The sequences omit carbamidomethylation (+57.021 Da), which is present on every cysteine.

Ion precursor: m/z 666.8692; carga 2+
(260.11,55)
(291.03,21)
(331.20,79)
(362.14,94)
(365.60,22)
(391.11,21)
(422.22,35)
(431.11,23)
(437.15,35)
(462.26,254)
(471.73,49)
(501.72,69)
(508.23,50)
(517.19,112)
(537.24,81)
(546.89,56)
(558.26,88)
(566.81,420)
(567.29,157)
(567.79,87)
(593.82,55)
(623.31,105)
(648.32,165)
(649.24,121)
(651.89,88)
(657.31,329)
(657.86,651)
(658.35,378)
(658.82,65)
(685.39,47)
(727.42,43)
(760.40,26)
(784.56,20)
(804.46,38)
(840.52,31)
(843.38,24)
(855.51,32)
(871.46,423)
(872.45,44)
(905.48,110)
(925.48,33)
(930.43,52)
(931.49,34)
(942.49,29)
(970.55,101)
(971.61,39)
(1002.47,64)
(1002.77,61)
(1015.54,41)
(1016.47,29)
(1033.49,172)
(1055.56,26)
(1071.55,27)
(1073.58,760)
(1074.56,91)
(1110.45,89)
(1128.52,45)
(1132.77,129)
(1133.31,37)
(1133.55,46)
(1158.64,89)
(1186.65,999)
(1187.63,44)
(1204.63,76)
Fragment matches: 260.11 = y2; 331.20 = y3; 462.26 = y4; 517.19 = y9^2; 537.24 = b10^2; 566.81 = y10^2; 623.31 = y11^2; 648.32 = y6; 657.86 = prec-18^2; 685.39 = b6; 804.46 = y7; 871.46 = b8; 872.45 = b8 13C; 905.48 = y8; 1002.47 = b9; 1015.54 = y9-18; 1033.49 = y9; 1055.56 = b10-18; 1073.58 = b10; 1074.56 = b10 13C; 1132.77 = y10; 1158.64 = a11; 1186.65 = b11; 1187.63 = b11 13C
Likeliest peptide: SIVQTRGEMALK
Match confidence: 0.99
Calculated monoisotopic mass: 1331.7231 Da
Intensity explained: 65%
Cleavages seen: 10 of 11
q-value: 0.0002
Neutral mass: 1331.724 Da
Stretches of unproven order: G7-E8

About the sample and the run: The material is from Acidithiobacillus caldus. The digesting enzyme was trypsin. Source instrument: LTQ Orbitrap Elite. The fragment scans are low resolution (about ±0.5 m/z).